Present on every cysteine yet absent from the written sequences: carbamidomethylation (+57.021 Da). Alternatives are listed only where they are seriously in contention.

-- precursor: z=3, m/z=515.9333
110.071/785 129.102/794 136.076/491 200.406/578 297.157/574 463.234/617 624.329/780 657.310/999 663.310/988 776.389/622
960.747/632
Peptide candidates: {"YRVDELIGHGGMAK": 0.90}
Mods: none
Chemical formula: C67H108N20O20S
Calculated monoisotopic mass: 1544.7769 Da
Matched intensity: 67%
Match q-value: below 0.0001
Neutral mass: 1544.778 Da
Ions assigned: immonium H (110.071) | y1-H2O (129.102) | immonium Y (136.076) | y5 (463.234) | y7 (657.310) | b5 (663.310) | b6 (776.389)

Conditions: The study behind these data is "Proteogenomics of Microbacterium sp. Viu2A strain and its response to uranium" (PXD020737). organism=Microbacterium sp. Conditions of this sample: strain: Viu2A. Cleavage enzyme: trypsin. Spectra from Q Exactive HF.